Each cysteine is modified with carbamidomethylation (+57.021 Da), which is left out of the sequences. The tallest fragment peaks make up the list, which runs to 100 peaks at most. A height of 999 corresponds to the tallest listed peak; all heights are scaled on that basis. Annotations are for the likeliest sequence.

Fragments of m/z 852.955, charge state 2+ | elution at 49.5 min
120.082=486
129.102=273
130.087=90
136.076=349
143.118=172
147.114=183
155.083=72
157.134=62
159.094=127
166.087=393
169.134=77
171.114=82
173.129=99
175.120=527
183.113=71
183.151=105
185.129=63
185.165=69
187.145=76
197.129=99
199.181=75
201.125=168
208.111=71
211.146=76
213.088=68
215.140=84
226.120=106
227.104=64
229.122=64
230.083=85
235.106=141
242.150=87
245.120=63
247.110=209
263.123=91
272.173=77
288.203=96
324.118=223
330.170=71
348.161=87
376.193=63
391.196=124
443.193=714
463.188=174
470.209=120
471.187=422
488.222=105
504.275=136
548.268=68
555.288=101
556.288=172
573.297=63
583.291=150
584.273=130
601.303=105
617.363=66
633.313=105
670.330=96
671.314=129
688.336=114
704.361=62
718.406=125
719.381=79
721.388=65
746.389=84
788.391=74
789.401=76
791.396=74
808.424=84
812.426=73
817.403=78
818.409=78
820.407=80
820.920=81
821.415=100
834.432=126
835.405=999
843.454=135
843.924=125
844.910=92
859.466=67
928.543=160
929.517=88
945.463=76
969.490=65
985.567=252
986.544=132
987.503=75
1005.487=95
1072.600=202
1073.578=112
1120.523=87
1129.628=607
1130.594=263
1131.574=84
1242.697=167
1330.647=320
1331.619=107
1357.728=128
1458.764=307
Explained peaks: 175.12 is y1 | 183.11 is b2-64 | 247.11 is b2 | 348.16 is b3 | 391.20 is y3 | 463.19 is b4 | 504.28 is y4 | 617.36 is y5 | 718.41 is y6 | 721.39 is y14-17^2+ | 843.92 is precursor-18^2+ | 928.54 is y8 | 969.49 is b10-18 | 985.57 is y9 | 1072.60 is y10 | 1129.63 is y11 | 1242.70 is y12 | 1357.73 is y13 | 1458.76 is y14
Likeliest peptide: VM(+15.99)TDLGSGPITLLTDR
Confidence in the match: confident, 99%
Mods: oxidation on M2 | Molecular formula: C72H125N19O26S | Calculated monoisotopic mass: 1703.8764 Da | Backbone bonds with an ion: 12 of 15 | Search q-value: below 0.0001 | Protein match: Laminin subunit alpha-1 (LAMA1, P25391) | Protein positions: 2365-2380 | Protein's organism: Homo sapiens | Observed mass: 1703.895 Da | Stretches of unproven order: V1-M2, P9-I10, T14-D15

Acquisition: Sample from Homo sapiens. Sample conditions: material: kidney biopsy, formalin-fixed paraffin-embedded; clinical group: focal segmental glomerulosclerosis (children). The protease used was trypsin. Mass spectrometer: Q Exactive HF. Fragmentation method: HCD.